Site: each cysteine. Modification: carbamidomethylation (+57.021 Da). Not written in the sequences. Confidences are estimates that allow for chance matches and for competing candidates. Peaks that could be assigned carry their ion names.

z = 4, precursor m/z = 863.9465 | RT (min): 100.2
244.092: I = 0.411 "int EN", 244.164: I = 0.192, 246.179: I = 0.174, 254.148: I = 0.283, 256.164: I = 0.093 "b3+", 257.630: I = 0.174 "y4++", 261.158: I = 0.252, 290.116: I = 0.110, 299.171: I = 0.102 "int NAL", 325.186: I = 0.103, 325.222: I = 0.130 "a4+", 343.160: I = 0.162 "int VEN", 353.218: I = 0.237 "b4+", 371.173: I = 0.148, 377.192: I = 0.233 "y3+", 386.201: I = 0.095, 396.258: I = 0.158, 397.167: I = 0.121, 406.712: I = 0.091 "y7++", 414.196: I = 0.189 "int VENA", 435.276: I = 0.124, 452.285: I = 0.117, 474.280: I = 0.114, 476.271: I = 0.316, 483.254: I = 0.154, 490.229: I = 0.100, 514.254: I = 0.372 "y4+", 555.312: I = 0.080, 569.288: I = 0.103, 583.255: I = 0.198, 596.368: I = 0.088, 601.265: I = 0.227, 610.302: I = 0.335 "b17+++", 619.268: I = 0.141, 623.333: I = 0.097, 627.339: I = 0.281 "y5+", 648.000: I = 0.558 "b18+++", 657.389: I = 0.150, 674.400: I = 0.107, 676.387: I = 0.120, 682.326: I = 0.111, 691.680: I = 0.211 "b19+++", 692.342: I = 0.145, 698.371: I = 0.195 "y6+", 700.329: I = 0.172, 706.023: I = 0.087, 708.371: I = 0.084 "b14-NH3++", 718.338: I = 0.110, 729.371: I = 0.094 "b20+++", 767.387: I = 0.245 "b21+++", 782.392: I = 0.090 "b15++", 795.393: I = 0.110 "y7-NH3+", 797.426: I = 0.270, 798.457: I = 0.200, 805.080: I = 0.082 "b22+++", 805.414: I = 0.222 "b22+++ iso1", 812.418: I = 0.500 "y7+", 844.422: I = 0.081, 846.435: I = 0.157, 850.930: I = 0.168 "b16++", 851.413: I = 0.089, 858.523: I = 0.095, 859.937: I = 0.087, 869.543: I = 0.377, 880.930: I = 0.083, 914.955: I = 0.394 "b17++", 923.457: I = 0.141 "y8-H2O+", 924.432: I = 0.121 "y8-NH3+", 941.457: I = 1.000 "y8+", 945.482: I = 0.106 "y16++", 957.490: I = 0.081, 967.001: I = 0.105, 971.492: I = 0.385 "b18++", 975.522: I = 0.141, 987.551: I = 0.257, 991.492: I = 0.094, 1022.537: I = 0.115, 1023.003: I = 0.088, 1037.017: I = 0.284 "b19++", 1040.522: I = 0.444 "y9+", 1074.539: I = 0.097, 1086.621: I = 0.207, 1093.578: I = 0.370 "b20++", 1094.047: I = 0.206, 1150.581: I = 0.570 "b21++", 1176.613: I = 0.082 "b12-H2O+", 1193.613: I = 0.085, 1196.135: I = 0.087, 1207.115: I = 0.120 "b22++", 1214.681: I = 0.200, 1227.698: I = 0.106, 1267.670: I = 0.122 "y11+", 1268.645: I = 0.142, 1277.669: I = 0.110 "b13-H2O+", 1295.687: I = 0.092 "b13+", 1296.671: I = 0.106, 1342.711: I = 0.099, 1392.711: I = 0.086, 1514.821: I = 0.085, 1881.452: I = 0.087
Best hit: IAAPTRPISADTTHMHQLMLNLVENALHAMR (0.99)
Modified residues: none | Elemental formula: C148H246N46O43S3 | Monoisotopic mass: 3451.7639 Da | Precursor mass error: -2.0 ppm | Intensity explained: 54% | From protein: histidine kinase (NITMOv2_0173, A0A0K2G6N9)

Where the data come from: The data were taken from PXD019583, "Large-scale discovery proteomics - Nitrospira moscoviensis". Sample species: Nitrospira moscoviensis. Conditions of this sample: run type: fraction series; strain: M-1; genome: NZ_CP011801.1; material: cells; medium: NOB mineral salts medium with nitrite; setting: membrane bioreactor, steady state; extract: soluble protein fraction, high pH reversed-phase fractionated; fraction: high pH fraction 8. Proteins were subjected to digestion with trypsin. Recorded on Q Exactive.